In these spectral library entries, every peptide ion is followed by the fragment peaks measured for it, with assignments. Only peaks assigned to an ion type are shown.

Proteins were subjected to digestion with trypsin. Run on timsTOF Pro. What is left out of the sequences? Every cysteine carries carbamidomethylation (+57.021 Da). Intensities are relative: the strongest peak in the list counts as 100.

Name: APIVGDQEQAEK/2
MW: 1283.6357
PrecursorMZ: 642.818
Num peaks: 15
282.178 25 b3
310.207 13 int. PIV
347.190 11 y3
502.229 14 y9 2+
598.792 10 y11-NH3 2+
604.281 19 y5
607.299 29 y11 2+
732.341 22 y6
847.362 22 y7
887.368 9 y8-NH3
904.390 100 y8
938.455 17 b9
985.450 9 y9-H2O
1003.460 87 y9
1116.540 29 y10
Estimated confidence: high, 99%

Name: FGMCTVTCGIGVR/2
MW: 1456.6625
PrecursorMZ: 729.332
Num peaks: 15
331.203 17 y3
468.172 7 a4
473.253 7 y9-NH3 2+
496.169 7 b4
501.306 25 y5
552.766 7 y10-H2O 2+
579.199 12 b5-H2O
597.216 7 b5
661.339 45 y6
678.261 8 b6-H2O
720.824 16 precursor-NH3 2+
762.383 100 y7
861.446 37 y8
962.500 73 y9
1122.532 22 y10
Estimated confidence: high, 99%

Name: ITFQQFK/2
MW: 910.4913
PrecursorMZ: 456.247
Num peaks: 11
294.181 17 y2
362.204 11 b3
404.186 33 int. FQQ
405.211 55 y3-NH3
422.233 20 y3
505.233 16 int. TFQQ
533.266 100 y4-NH3
550.294 56 y4
680.335 26 y5-NH3
697.356 98 y5
798.406 92 y6
Estimated confidence: high, 99%

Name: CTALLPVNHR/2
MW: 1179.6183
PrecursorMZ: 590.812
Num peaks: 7
333.121 11 b3
424.752 6 y7 2+
446.200 9 b4
622.332 100 y5
735.416 36 y6
919.536 23 y8
1020.578 9 y9
Estimated confidence: high, 99%